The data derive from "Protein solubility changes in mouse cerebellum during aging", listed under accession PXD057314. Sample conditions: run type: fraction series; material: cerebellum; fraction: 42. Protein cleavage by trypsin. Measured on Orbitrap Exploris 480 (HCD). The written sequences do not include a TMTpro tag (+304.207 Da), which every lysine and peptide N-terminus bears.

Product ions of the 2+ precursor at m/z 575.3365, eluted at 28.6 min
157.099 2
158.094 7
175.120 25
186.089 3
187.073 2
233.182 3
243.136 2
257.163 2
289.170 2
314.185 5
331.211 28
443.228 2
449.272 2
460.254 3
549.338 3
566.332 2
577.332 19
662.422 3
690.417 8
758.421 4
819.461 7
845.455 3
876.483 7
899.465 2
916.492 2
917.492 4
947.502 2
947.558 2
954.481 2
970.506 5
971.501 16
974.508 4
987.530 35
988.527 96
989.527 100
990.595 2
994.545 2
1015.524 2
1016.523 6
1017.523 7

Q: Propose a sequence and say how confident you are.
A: SGQIEGVR
Confidence in the match: 99%
Other contenders: -

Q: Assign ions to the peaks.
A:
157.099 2 n/a
158.094 7 y1-NH3
175.120 25 y1
186.089 3 n/a
187.073 2 n/a
233.182 3 n/a
243.136 2 n/a
257.163 2 y2-NH3
289.170 2 n/a
314.185 5 y3-NH3
331.211 28 y3
443.228 2 y4-NH3
449.272 2 b2
460.254 3 y4
549.338 3 a3
566.332 2 parent-H2O 2+
577.332 19 b3
662.422 3 a4
690.417 8 b4
758.421 4 y7
819.461 7 b5
845.455 3 n/a
876.483 7 b6
899.465 2 n/a
916.492 2 n/a
917.492 4 n/a
947.502 2 n/a
947.558 2 n/a
954.481 2 n/a
970.506 5 n/a
971.501 16 n/a
974.508 4 n/a
987.530 35 n/a
988.527 96 n/a
989.527 100 n/a
990.595 2 n/a
994.545 2 n/a
1015.524 2 n/a
1016.523 6 n/a
1017.523 7 n/a

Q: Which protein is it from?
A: Bromodomain and WD repeat-containing protein 3 (Brwd3, A2AHJ4), residues 701 to 708; it is shared, with other genes numbering 1.